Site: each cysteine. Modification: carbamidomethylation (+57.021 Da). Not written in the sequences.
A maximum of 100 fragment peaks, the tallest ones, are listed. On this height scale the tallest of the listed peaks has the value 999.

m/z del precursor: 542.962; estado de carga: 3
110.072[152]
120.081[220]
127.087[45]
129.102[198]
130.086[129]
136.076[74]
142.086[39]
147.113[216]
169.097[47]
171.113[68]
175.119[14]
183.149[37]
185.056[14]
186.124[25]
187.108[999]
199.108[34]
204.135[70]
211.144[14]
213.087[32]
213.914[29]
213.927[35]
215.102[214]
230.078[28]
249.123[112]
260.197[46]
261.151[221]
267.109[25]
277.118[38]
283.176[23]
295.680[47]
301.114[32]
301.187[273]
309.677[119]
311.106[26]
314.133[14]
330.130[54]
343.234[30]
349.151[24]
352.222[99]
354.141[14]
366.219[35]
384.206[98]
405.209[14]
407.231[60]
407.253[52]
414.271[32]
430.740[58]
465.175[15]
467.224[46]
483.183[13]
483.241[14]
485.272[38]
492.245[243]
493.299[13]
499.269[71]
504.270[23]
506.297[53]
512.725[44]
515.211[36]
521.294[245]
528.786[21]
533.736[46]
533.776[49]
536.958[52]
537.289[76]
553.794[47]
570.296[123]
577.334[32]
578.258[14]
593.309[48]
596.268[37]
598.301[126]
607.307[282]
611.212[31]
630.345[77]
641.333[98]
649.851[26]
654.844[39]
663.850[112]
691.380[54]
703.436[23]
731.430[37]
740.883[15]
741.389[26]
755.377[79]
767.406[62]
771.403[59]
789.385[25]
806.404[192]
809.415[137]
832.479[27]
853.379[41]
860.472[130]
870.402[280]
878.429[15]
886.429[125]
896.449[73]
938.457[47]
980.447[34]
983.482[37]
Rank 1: RIHNPLEHSELPGK 0.99
Modifications: none
Theoretical neutral mass: 1625.8638 Da
Matched intensity: 57%
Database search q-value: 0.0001
Protein match: Leucine zipper protein 1 (Luzp1, Q8R4U7)
Position in protein: 1030-1043
Organism: Mus musculus
Precursor neutral mass: 1625.864 Da
Order not shown by the fragments: R1-H3, S9-E10
What each peak is: 187.11: y2-NH3, 607.31: b10++, 301.19: y3, 521.29: b4, 261.15: b4++, 147.11: y1, 129.10: y1-H2O, 110.07: imm. H, 860.47: b7, 130.09: y1-NH3, 598.30: b10-H2O++, 309.68: b5++, 663.85: b11++, 384.21: y7++, 630.35: y6, 537.29: precursor-NH3+++, 896.45: y8, 499.27: b8++, 204.14: y2, 767.41: y7, 430.74: b7++, 536.96: precursor-H2O+++, 407.25: b3, 533.78: b9-H2O++, 553.79: y10++, 467.22: LEHS internal, 127.09: b2-NH3++, 654.84: b11-H2O++, 731.43: b6, 183.15: PL-CO internal, 366.22: b6++, 414.27: y4, 832.48: a7, 741.39: b13++ isotope, 186.12: y2-H2O, 267.11: EH internal, 283.18: y3-H2O, 504.27: b4-NH3, 703.44: a6, 740.88: b13++, 878.43: y8-H2O, 211.14: PL internal, 354.14: EHS internal, 483.18: EHSE internal, 493.30: a4

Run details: Species sampled: Mus musculus. Sample details: strain: mHippoE-2; material: hippocampal cell line lysate; extract: RNA pulldown, streptavidin-agarose, biotin elution. Proteolytic enzyme: trypsin. Measurements were performed with Q Exactive HF as the instrument.